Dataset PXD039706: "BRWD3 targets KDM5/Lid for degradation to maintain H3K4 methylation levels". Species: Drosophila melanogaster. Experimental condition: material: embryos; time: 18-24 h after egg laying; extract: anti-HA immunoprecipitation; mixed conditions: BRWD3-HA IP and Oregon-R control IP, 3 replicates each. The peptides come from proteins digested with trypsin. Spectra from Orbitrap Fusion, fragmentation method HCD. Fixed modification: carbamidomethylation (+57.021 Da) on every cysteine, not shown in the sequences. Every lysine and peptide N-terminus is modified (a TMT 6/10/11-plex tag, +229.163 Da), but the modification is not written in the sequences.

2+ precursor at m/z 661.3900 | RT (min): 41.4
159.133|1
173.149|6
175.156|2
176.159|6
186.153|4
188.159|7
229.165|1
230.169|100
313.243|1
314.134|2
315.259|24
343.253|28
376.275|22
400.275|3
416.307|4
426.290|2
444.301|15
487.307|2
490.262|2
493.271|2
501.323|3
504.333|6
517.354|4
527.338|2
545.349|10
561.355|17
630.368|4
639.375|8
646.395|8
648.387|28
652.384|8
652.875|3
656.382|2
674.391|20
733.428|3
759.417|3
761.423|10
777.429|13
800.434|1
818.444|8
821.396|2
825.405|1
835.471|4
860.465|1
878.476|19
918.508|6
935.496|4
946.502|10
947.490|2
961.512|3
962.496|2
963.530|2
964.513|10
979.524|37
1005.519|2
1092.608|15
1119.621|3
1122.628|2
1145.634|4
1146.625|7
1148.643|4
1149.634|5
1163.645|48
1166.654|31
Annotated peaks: y1+ = 376.28, y2+ = 504.33, y3+ = 561.36, y4+ = 648.39, y5+ = 777.43, y6+ = 878.48, y7+ = 979.52, y7++ = 490.26, b1+ = 343.25, b2+ = 444.30, b3+ = 545.35, b4+ = 674.39, b5+ = 761.42, b6+ = 818.44, b7+ = 946.50, y2-NH3+ = 487.31, y5-H2O+ = 759.42, y6-H2O+ = 860.47, y7-H2O+ = 961.51, y7-NH3+ = 962.50, b2-H2O+ = 426.29, b3-H2O+ = 527.34, b4-H2O+ = 656.38, b6-H2O+ = 800.43, a1+ = 315.26, a2+ = 416.31, a3+ = 517.35, a4+ = 646.40, a5+ = 733.43, a7+ = 918.51, precursor-H2O++ = 652.38, precursor-NH3++ = 652.88, cleaved tag = 230.17
Best candidate: LTTESGQK - firm, 99%
Modified residues: only the fixed ones; Molecular formula: C51[13C]8H102N12[15N]2O19; Calculated mass: 1320.7655 Da; Matched intensity: 68%; Bonds covered: 7 of 7; Taxon: Drosophila melanogaster; Measured neutral mass: 1320.765 Da; Residues the ladder does not order: none